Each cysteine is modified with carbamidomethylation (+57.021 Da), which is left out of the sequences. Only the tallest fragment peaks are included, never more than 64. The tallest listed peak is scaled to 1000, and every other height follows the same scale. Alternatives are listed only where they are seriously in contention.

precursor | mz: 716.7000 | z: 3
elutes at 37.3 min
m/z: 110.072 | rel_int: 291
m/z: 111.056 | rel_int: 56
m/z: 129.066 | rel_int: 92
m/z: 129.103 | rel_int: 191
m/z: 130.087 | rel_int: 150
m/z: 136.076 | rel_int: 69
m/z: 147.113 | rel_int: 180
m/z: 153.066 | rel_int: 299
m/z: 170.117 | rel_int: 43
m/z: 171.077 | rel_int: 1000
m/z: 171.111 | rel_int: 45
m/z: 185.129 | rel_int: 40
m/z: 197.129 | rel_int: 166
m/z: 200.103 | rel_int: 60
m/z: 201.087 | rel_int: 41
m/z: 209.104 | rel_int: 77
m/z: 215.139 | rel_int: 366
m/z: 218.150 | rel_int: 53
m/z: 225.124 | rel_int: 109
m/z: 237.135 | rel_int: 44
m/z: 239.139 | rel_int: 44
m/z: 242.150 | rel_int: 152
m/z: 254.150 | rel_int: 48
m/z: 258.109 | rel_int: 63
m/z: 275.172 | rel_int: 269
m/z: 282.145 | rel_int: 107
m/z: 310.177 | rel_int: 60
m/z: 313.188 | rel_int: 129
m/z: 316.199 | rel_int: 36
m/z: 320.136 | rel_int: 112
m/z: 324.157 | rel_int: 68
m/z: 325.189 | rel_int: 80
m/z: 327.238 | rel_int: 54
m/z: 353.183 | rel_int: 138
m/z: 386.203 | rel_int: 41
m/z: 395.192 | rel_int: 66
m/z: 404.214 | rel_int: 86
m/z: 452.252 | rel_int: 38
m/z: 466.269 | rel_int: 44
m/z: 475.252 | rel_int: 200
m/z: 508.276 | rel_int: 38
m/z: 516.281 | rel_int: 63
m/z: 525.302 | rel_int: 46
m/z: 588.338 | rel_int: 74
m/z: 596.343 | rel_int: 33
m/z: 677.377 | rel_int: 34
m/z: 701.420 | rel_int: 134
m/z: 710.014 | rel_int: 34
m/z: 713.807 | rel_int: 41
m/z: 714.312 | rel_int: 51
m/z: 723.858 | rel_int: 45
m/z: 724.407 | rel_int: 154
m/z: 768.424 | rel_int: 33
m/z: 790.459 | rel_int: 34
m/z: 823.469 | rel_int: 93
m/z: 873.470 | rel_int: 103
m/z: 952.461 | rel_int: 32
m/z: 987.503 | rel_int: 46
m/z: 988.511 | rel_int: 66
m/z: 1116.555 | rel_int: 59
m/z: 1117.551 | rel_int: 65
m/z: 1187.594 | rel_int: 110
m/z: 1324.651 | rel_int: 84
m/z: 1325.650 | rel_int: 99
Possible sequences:
1) (+42.01)-EIGAIAQVHAENGDLIAEGAK (firm, 99%)
PTMs: acetylation on the N-terminus
Chemical formula: C92H150N26O33
Precursor error: -3.6 ppm
Source protein: Dihydropyrimidinase (DPYS, Q14117)
Position in protein: 184-204
Order taken from the database: E1-V8, G13-D14
Labelled peaks: 110.07 immonium H, 275.17 y3, 475.25 y5, 129.10 y1-H2O, 147.11 y1, 242.15 int(IGA), 130.09 y1-NH3, 701.42 y7, 313.19 int(IAQ), 1187.59 y12, 873.47 y9, 1325.65 y13 13C, 404.21 y4, 1324.65 y13, 588.34 y6, 324.16 b3-H2O, 395.19 b4-H2O, 1117.55 y11 13C, 258.11 int(AEG), 1116.56 y11, 218.15 y2, 987.50 y10, 386.20 y4-H2O, 508.28 b5-H2O

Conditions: The sample material stems from Homo sapiens. Digestion: trypsin. Method used for fragmentation: HCD.